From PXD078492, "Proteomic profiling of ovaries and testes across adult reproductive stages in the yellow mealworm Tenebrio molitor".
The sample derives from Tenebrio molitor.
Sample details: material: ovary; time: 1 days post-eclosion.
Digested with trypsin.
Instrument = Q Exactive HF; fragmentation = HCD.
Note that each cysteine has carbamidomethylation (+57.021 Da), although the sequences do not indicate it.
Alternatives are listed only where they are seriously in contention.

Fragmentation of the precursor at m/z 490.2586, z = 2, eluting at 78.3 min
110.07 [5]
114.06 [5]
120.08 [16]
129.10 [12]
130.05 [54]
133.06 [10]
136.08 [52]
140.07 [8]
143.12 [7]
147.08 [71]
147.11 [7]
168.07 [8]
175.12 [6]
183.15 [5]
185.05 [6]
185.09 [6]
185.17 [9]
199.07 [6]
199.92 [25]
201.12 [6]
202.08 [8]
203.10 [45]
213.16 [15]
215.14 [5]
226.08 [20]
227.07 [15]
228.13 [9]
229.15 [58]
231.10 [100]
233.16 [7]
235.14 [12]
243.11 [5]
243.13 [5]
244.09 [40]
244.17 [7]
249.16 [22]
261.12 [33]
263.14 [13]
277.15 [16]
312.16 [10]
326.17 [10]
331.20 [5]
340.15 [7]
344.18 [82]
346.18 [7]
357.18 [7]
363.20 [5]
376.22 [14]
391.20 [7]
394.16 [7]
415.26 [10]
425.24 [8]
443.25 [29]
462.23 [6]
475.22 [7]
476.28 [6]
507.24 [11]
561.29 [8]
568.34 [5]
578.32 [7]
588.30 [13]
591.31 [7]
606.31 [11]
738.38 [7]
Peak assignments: 130.05 [y1-17], 136.08 [immonium Y], 147.08 [y1], 185.17 [int(LV-28)], 203.10 [a2], 213.16 [int(LV)], 215.14 [int(EL-28)], 228.13 [int(LN)], 231.10 [b2], 235.14 [int(VY-28)], 243.11 [y2-18], 243.13 [int(EL)], 244.09 [y2-17], 249.16 [int(YL-28)], 261.12 [y2], 263.14 [int(VY)], 277.15 [int(YL)], 326.17 [b3-18], 344.18 [b3], 357.18 [y3-17], 376.22 [int(LVY)], 391.20 [int(YLN)], 415.26 [a4], 425.24 [b4-18], 443.25 [b4], 578.32 [a5], 588.30 [b5-18], 606.31 [b5]
Match: TELVYLNQ
Probability correct: 99%
Precursor error: +0.4 ppm
Explained intensity: 67%
From protein: Spermatophorin SP23 (SP23, Q27022)
Position in protein: 175-182